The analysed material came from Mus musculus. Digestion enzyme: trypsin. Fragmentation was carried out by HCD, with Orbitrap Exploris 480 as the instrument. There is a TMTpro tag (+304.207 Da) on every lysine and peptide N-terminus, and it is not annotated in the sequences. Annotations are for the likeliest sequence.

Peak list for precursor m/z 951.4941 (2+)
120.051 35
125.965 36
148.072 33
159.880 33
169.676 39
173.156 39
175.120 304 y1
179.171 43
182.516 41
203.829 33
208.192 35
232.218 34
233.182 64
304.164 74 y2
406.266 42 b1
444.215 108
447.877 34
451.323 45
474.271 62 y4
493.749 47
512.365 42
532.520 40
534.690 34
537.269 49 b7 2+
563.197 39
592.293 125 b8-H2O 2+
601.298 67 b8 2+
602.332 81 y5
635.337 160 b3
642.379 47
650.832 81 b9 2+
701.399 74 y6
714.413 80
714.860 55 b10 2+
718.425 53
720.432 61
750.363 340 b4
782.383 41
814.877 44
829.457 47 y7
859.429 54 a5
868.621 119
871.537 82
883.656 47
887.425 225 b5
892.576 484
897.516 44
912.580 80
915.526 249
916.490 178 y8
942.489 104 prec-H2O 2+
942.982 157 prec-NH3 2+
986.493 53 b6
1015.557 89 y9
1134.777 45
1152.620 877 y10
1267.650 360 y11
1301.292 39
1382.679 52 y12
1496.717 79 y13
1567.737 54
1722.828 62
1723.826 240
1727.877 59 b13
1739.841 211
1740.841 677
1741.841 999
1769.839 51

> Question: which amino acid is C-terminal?
R (arginine).

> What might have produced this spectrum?
TNDDHVSQVQAVER [0.99]

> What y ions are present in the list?
y1, y2, y4, y5, y6, y7, y8, y9, y10, y11, y12 and y13.

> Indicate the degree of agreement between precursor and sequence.
Using the theoretical m/z of 951.4855, one obtains an error of +9.1 ppm.